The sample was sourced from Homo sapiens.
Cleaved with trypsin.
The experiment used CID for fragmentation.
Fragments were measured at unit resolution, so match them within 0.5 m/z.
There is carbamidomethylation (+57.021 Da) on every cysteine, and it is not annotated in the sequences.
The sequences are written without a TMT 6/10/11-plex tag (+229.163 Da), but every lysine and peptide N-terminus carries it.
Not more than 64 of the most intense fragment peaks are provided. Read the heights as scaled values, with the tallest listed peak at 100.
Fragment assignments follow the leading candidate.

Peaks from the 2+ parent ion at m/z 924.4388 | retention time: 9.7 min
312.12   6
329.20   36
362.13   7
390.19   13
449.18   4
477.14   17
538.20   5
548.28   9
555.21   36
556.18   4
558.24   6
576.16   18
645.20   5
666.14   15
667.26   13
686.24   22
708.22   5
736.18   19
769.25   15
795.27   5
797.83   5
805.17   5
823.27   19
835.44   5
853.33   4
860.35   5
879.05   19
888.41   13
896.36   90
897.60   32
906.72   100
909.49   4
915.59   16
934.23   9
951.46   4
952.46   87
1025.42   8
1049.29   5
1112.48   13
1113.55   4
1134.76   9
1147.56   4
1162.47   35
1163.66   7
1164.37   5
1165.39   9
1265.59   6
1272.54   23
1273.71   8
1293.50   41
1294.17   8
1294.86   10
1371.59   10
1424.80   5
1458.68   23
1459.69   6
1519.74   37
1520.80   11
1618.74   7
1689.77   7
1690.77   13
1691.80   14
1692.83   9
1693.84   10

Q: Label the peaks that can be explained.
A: {"y3-NH3": 312.12, "y3": 329.20, "a1": 362.13, "b1": 390.19, "a2": 449.18, "b2": 477.14, "y5-NH3": 538.20, "a3": 548.28, "y5": 555.21, "y5 iso1": 556.18, "b3-H2O": 558.24, "b3": 576.16, "y6": 686.24, "a4": 708.22, "b4": 736.18, "a5": 795.27, "b5-H2O": 805.17, "b5": 823.27, "y8": 896.36, "parent-H2O++": 915.59, "b6-H2O": 934.23, "b6": 952.46, "y9": 1025.42, "b7": 1049.29, "y10": 1112.48, "y10 iso1": 1113.55, "b8": 1162.47, "b8 iso1": 1163.66, "a9": 1265.59, "y11": 1272.54, "y11 iso1": 1273.71, "b9": 1293.50, "y12": 1371.59, "y13": 1458.68, "y13 iso1": 1459.69, "b11": 1519.74, "b11 iso1": 1520.80}

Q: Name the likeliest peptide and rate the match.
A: CSVCSEPIMPEPGR
Confidence in the match: 0.99

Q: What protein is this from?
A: Zyxin (ZYX, Q15942), residues 504 to 517.

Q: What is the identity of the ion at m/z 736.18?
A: The peak at m/z 736.18 is b4: the first 4 residues (CSVC), charge 1+.